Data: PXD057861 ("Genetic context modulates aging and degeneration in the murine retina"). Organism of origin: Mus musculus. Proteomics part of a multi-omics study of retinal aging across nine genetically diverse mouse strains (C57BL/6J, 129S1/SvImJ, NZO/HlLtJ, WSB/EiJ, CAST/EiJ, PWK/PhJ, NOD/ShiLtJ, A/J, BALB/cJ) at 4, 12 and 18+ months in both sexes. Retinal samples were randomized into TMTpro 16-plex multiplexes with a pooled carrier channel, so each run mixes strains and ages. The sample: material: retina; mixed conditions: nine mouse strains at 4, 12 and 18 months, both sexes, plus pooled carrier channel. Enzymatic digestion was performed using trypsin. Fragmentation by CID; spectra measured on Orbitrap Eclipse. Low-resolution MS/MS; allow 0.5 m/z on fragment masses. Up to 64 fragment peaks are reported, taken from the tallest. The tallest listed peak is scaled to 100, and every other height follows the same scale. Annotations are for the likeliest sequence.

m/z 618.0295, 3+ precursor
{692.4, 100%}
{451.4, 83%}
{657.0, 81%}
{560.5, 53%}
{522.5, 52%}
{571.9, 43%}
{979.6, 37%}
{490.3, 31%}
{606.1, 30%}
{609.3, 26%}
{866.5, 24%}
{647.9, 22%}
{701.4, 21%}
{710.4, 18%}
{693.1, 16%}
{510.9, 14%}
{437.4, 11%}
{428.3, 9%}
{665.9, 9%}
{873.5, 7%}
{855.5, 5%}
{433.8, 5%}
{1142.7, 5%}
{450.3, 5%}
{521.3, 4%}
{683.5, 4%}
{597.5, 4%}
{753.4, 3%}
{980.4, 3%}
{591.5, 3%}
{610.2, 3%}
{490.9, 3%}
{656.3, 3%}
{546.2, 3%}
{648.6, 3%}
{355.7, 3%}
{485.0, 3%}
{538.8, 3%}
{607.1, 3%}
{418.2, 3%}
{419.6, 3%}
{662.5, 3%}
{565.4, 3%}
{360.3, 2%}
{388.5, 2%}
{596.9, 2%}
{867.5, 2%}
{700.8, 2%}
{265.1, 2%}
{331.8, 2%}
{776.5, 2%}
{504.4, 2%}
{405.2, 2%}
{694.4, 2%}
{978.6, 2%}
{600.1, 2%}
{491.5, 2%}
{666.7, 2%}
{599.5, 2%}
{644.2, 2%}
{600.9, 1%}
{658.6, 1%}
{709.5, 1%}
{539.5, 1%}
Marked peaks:
355.7	y4++
418.2	b1
428.3	y5-H2O++
433.8	b5++
437.4	y5++
451.4	y1
490.3	b6++
522.5	y2
571.9	b7++
591.5	y3-H2O
609.3	y3
610.2	y3 iso1
657.0	b9-H2O++
665.9	b9++
692.4	b10-H2O++ or y4-H2O
701.4	b10++
710.4	y4
753.4	b4
855.5	y5-H2O
866.5	b5
867.5	b5 iso1
873.5	y5
979.6	b6
980.4	b6 iso1
1142.7	b7
Ranked matches:
1) (tmtpro)-IYGDIIYTSAK(tmtpro) [99%]
Modifications: a TMTpro tag on the N-terminus and a TMTpro tag on K11
Formula: C74[13C]14H140N14[15N]4O24
Precursor error: +1.5 ppm
Matched intensity: 73%
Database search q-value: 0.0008
Protein: Succinate-semialdehyde dehydrogenase, mitochondrial (Aldh5a1, Q8BWF0)
Measured neutral mass: 1851.067 Da
Residues the ladder does not order: Y2-D4